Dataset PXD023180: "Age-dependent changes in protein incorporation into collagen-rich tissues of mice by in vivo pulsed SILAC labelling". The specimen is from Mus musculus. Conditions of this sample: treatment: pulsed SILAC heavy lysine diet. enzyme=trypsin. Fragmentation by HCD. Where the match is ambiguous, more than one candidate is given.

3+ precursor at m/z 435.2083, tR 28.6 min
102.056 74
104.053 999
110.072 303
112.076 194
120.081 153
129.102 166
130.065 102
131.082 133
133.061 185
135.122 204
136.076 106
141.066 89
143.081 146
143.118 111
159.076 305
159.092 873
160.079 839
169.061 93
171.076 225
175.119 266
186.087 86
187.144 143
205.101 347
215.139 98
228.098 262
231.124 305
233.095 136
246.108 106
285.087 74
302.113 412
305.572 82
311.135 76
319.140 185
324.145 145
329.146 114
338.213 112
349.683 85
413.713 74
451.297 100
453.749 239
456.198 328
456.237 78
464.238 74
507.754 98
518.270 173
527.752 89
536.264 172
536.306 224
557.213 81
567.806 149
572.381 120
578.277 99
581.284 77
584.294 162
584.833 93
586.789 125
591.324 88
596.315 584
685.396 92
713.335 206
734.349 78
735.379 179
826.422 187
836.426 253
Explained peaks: {"y1 +N": 133.061, "y2 +W": 319.140, "y3 +H": 456.198, "y4 +K": 584.294, "y5 +E": 713.335, "y6 +L": 826.422, "y6++": 413.713, "y7++ +T": 464.238, "y8++ +S": 507.754, "y9++ +G": 536.264, "y10++ +T": 586.789, "b2 +MT": 233.095, "y2-NH3": 302.113, "y9-NH3++": 527.752, "y10-NH3++": 578.277, "a2": 205.101, "internal TG-CO": 131.082, "internal TG-H2O": 141.066, "internal TG": 159.076, "internal TL-CO": 187.144, "internal TL": 215.139, "internal TGS-H2O": 228.098, "internal TGS": 246.108, "internal HW": 324.145, "internal EKHW": 581.284, "Imm-E": 102.056, "Imm-M": 104.053, "Imm-H": 110.072, "Imm-W": 159.092}
Rank 1: MTGSTLEKHWN (0.99)
Mods: none
Elemental formula: C56H86N16O18S
Monoisotopic mass: 1302.6027 Da
Intensity explained: 52%
Bond coverage: 10 of 10
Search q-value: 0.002
Protein: Collagen alpha-1(IX) chain (Col9a1, Q05722)
Protein's organism: Mus musculus
Cleavage: one end was not made by the enzyme
Order not fixed by the main ion series: none